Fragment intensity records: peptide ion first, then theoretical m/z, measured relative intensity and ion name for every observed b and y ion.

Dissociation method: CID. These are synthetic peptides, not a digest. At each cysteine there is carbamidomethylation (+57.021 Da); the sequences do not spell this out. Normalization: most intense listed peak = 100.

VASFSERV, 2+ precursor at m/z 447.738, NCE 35
pic 171.113 / 32 <b2>
pic 258.145 / 9 <b3>
pic 274.187 / 3 <y2>
pic 362.685 / 16 <y6++>
pic 389.198 / 20 <b7++>
pic 398.203 / 25 <y7++>
pic 403.230 / 9 <y3>
pic 405.213 / 6 <b4>
pic 490.262 / 31 <y4>
pic 492.245 / 3 <b5>
pic 637.330 / 17 <y5>
pic 724.362 / 100 <y6>
pic 777.389 / 5 <b7>
pic 795.400 / 8 <y7>

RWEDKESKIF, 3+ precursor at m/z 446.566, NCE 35
pic 166.086 / 33 <y1>
pic 279.170 / 7 <y2>
pic 294.132 / 2 <b4++>
pic 312.174 / 3 <y5++>
pic 343.188 / 8 <b2>
pic 358.180 / 1 <b5++>
pic 376.221 / 23 <y6++>
pic 407.265 / 3 <y3>
pic 422.701 / 10 <b6++>
pic 433.735 / 36 <y7++>
pic 466.217 / 2 <b7++>
pic 472.230 / 37 <b3>
pic 494.297 / 12 <y4>
pic 530.265 / 22 <b8++>
pic 587.257 / 100 <b4>
pic 623.340 / 12 <y5>
pic 715.352 / 6 <b5>
pic 844.395 / 1 <b6>

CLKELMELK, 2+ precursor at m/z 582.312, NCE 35
pic 260.197 / 60 <y2>
pic 274.122 / 13 <b2>
pic 389.239 / 13 <y3>
pic 402.217 / 3 <b3>
pic 445.754 / 20 <y7++>
pic 452.717 / 10 <b7++>
pic 502.296 / 13 <y8++>
pic 509.259 / 10 <b8++>
pic 520.280 / 23 <y4>
pic 531.260 / 17 <b4>
pic 633.364 / 37 <y5>
pic 644.344 / 17 <b5>
pic 762.407 / 63 <y6>
pic 775.384 / 30 <b6>
pic 890.502 / 90 <y7>
pic 904.427 / 100 <b7>
pic 1017.511 / 43 <b8>

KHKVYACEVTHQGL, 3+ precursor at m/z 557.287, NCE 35
pic 266.161 / 2 <b2>
pic 317.182 / 3 <y3>
pic 328.698 / 1 <b5++>
pic 364.216 / 2 <b6++>
pic 444.231 / 6 <b7++>
pic 454.241 / 4 <y4>
pic 472.219 / 5 <y8++>
pic 493.325 / 3 <b4>
pic 507.737 / 6 <y9++>
pic 508.753 / 12 <b8++>
pic 589.269 / 2 <y10++>
pic 608.811 / 3 <b10++>
pic 638.803 / 1 <y11++>
pic 654.357 / 6 <y6>
pic 656.388 / 2 <b5>
pic 677.340 / 22 <b11++>
pic 702.851 / 8 <y12++>
pic 727.425 / 1 <b6>
pic 741.370 / 3 <b12++>
pic 769.880 / 3 <b13++>
pic 771.380 / 100 <y13++>
pic 783.400 / 5 <y7>
pic 943.430 / 3 <y8>

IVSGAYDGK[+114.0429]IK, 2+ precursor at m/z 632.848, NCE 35
pic 213.160 / 11 <b2>
pic 260.197 / 3 <y2>
pic 300.192 / 5 <b3>
pic 357.213 / 1 <b4>
pic 419.227 / 2 <y6++>
pic 428.250 / 16 <b5>
pic 454.745 / 2 <y7++>
pic 483.256 / 3 <y8++>
pic 502.335 / 5 <y3>
pic 503.254 / 2 <b9++>
pic 526.772 / 100 <y9++>
pic 559.356 / 23 <y4>
pic 576.306 / 18 <y10++>
pic 591.314 / 12 <b6>
pic 674.383 / 22 <y5>
pic 706.341 / 10 <b7>
pic 763.362 / 1 <b8>
pic 837.446 / 49 <y6>
pic 908.484 / 8 <y7>
pic 965.505 / 14 <y8>
pic 1005.500 / 4 <b9>
pic 1052.537 / 74 <y9>
pic 1118.584 / 13 <b10>
pic 1151.605 / 2 <y10>

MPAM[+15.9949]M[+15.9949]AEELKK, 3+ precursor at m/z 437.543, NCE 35
pic 388.292 / 1 <y3>
pic 517.334 / 2 <y4>
pic 541.765 / 6 <y9++>
pic 590.291 / 100 <y10++>
pic 646.377 / 1 <y5>

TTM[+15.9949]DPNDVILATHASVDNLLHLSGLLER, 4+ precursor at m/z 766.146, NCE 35
pic 462.767 / 56 <y8++>
pic 465.165 / 44 <b4>
pic 587.351 / 22 <y5>
pic 591.992 / 22 <y16+++>
pic 625.674 / 22 <y17+++>
pic 632.872 / 44 <y11++>
pic 649.353 / 22 <y18+++>
pic 674.383 / 78 <y6>
pic 687.048 / 56 <y19+++>
pic 690.386 / 22 <y12++>
pic 713.338 / 11 <b13++>
pic 724.743 / 22 <y20+++>
pic 748.856 / 33 <b14++>
pic 757.766 / 33 <y21+++>
pic 783.436 / 56 <y14++>
pic 787.467 / 56 <y7>
pic 791.288 / 22 <b7>
pic 796.108 / 33 <y22+++>
pic 796.734 / 33 <b22+++>
pic 818.954 / 78 <y15++>
pic 825.744 / 11 <b23+++>
pic 834.122 / 44 <y23+++>
pic 887.484 / 56 <y16++>
pic 890.356 / 11 <b8>
pic 899.420 / 33 <b17++>
pic 924.526 / 56 <y8>
pic 938.008 / 100 <y17++>
pic 956.441 / 22 <b18++>
pic 963.155 / 22 <b27+++>
pic 973.526 / 67 <y18++>
pic 987.510 / 56 <y27+++>
pic 1003.440 / 11 <b9>
pic 1030.068 / 78 <y19++>
pic 1037.610 / 22 <y9>
pic 1086.610 / 67 <y20++>
pic 1136.145 / 33 <y21++>
pic 1193.658 / 11 <y22++>
pic 1299.206 / 22 <y24++>

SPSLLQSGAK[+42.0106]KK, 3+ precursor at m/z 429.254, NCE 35
pic 185.092 / 15 <b2>
pic 272.124 / 1 <b3>
pic 330.706 / 2 <y6++>
pic 385.208 / 3 <b4>
pic 394.735 / 6 <y7++>
pic 451.277 / 22 <y8++>
pic 498.292 / 2 <b5>
pic 507.819 / 11 <y9++>
pic 551.335 / 100 <y10++>
pic 573.372 / 2 <y5>
pic 599.861 / 7 <y11++>
pic 660.404 / 3 <y6>

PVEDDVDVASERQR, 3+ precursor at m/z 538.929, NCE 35
pic 197.128 / 6 <b2>
pic 230.143 / 2 <y3++>
pic 326.171 / 2 <b3>
pic 373.699 / 1 <y6++>
pic 423.233 / 23 <y7++>
pic 441.198 / 2 <b4>
pic 459.279 / 2 <y3>
pic 480.746 / 4 <y8++>
pic 530.281 / 15 <y9++>
pic 556.225 / 3 <b5>
pic 587.794 / 9 <y10++>
pic 588.321 / 6 <y4>
pic 645.308 / 25 <y11++>
pic 655.293 / 1 <b6>
pic 675.353 / 1 <y5>
pic 709.829 / 100 <y12++>
pic 759.363 / 42 <y13++>
pic 770.320 / 5 <b7>
pic 845.459 / 1 <y7>

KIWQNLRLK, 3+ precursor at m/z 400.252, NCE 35
pic 147.113 / 3 <y1>
pic 242.186 / 4 <b2>
pic 260.197 / 3 <y2>
pic 278.666 / 1 <b4++>
pic 322.216 / 2 <y5++>
pic 335.687 / 1 <b5++>
pic 386.245 / 4 <y6++>
pic 392.229 / 1 <b6++>
pic 416.298 / 9 <y3>
pic 428.266 / 4 <b3>
pic 470.280 / 14 <b7++>
pic 479.285 / 76 <y7++>
pic 526.822 / 23 <b8++>
pic 529.382 / 5 <y4>
pic 535.827 / 100 <y8++>
pic 556.324 / 1 <b4>
pic 643.425 / 7 <y5>
pic 670.367 / 1 <b5>
pic 771.484 / 3 <y6>

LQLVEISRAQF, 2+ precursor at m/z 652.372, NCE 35
pic 242.150 / 14 <b2>
pic 294.145 / 5 <y2>
pic 355.234 / 15 <b3>
pic 365.182 / 6 <y3>
pic 454.302 / 10 <b4>
pic 470.285 / 6 <b8++>
pic 505.803 / 8 <b9++>
pic 521.283 / 14 <y4>
pic 531.801 / 1 <y9++>
pic 569.833 / 100 <b10++>
pic 583.345 / 8 <b5>
pic 595.830 / 31 <y10++>
pic 608.315 / 23 <y5>
pic 696.429 / 10 <b6>
pic 721.399 / 15 <y6>
pic 783.461 / 7 <b7>
pic 850.442 / 31 <y7>
pic 939.562 / 25 <b8>
pic 949.510 / 19 <y8>
pic 1010.599 / 26 <b9>
pic 1062.594 / 24 <y9>
pic 1138.658 / 3 <b10>

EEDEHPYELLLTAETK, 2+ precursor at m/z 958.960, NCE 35
pic 377.203 / 1 <y3>
pic 448.240 / 4 <y4>
pic 503.162 / 1 <b4>
pic 549.288 / 8 <y5>
pic 639.353 / 3 <y11++>
pic 640.221 / 22 <b5>
pic 662.372 / 8 <y6>
pic 707.882 / 9 <y12++>
pic 737.274 / 1 <b6>
pic 772.404 / 11 <y13++>
pic 775.456 / 7 <y7>
pic 829.917 / 14 <y14++>
pic 885.907 / 3 <b15++>
pic 888.540 / 8 <y8>
pic 894.439 / 11 <y15++>
pic 900.337 / 3 <b7>
pic 1017.583 / 5 <y9>
pic 1029.380 / 4 <b8>
pic 1142.464 / 5 <b9>
pic 1180.646 / 7 <y10>
pic 1255.548 / 8 <b10>
pic 1277.699 / 100 <y11>
pic 1368.632 / 7 <b11>
pic 1414.758 / 6 <y12>
pic 1469.679 / 3 <b12>
pic 1540.717 / 2 <b13>
pic 1669.759 / 6 <b14>